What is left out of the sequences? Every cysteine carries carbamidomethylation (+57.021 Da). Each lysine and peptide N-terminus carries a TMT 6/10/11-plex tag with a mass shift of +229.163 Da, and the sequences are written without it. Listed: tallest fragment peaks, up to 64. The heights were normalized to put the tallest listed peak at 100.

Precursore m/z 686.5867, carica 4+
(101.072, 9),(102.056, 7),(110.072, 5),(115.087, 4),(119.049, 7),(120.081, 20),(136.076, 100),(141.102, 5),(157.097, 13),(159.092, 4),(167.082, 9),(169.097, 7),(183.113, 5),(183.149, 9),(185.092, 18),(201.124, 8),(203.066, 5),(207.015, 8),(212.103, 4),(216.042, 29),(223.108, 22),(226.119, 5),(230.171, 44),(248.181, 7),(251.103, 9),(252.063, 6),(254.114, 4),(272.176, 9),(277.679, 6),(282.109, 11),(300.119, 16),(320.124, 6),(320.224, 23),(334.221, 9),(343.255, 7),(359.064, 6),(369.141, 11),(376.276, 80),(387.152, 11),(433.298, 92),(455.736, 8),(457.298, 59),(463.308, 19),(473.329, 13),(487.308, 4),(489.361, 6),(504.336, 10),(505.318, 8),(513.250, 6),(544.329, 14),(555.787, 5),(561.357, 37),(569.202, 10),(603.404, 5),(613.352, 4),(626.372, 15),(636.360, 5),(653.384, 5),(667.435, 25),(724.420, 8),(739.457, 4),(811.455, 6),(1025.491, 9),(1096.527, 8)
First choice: INPIY[+79.9663]DALSYSSPSDSYQGK
Confidence in the match: 98%
Alternative assignments: none close
Theoretical neutral mass: 2742.3195 Da
Species: Homo sapiens
Explained peaks: 136.076 [imm. Y]; 433.298 [y2]; 376.276 [y1]; 457.298 [b2]; 230.171 [whole tag]; 561.357 [y3]; 216.042 [imm. Y(ph)]; 667.435 [b4]; 223.108 [int(SY-CO)]; 185.092 [int(SP)]; 300.119 [int(PSD)]; 544.329 [y3-NH3]; 157.097 [int(SP-CO)]; 282.109 [int(PSD-H2O)]; 387.152 [int(SPSD)]; 569.202 [int(PIY[+79.9663]D)]; 251.103 [int(SY)]; 1025.491 [b6]; 101.072 [imm. Q]; 167.082 [int(SP-H2O)]; 201.124 [int(LS)]; 724.420 [y4]; 1096.527 [b7]; 343.255 [b1]; 359.064 [int(Y[+79.9663]D)]; 811.455 [y5]; 555.787 [y8++]; 203.066 [int(SD)]; 183.113 [int(LS-H2O)]; 212.103 [int(NP)]

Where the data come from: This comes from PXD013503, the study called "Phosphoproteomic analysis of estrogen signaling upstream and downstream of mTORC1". Source organism: Homo sapiens. The sample: strain: MCF-7; material: cells; mixed conditions: estrogen; estrogen plus rapamycin. Mass spectrometer: Q Exactive.